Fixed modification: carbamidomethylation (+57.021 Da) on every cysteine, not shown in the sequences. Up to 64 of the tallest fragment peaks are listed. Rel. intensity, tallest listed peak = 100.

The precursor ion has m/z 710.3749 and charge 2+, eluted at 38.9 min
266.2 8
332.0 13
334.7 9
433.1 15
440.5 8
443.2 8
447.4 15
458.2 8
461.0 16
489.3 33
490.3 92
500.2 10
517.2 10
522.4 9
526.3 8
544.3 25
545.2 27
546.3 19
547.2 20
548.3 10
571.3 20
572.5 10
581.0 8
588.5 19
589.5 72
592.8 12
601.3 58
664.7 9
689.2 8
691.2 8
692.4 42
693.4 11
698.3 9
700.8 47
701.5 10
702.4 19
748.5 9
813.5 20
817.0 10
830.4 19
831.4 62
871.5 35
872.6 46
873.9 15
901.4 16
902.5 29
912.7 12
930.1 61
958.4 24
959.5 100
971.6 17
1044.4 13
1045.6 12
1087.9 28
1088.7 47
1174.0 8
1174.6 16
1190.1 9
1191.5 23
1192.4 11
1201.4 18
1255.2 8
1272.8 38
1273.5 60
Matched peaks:
332.0: b3+
433.1: a4+
443.2: b4-H2O+
490.3: y4+
500.2: b5-H2O+
571.3: b6-H2O+ or y5-H2O+
589.5: y5+ or b6+
601.3: y11++
701.5: p-H2O++
702.4: y6+
813.5: b8-H2O+ or y7-H2O+
831.4: y7+
902.5: y8+
959.5: y9+
1088.7: y10+
1174.6: b11+
1201.4: y11+
1273.5: b12+
First choice: AFLEGAELVN[Deamidated]EVK [0.95]
PTMs: deamidation on N10 | Chemical formula: C64H102N14O22 | Calculated mass: 1418.7293 Da | Error: +4.2 ppm | Cleavages seen: 9 of 12 | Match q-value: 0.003 | Protein: D-lactate dehydrogenase (ldhA, A0A136WBX3) | Protein's organism: Anaerotignum neopropionicum | Measured neutral mass: 1418.735 Da

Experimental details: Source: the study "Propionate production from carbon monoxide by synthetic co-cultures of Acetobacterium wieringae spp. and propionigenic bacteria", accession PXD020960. Organisms in this study: Acetobacterium wieringae and Anaerotignum neopropionicum DSM 3847. Sample conditions: strain: Acetobacterium wieringae strain JM + Anaerotignum neopropionicum DSM 3847; material: cell pellet; treatment: carbon monoxide with 20 mM acetate; medium: basal medium with 1 mM formate, 0.1 g/L yeast extract, 20 mM acetate, CO/N2/CO2 (50:30:20) headspace; time: day 15; extract: SDS lysate, in-gel trypsin digest; fraction: gel slice 3. Proteins were proteolysed with trypsin. Mass spectrometer LTQ Orbitrap, fragmentation CID. Fragment masses are of low resolution, good to about 0.5 m/z.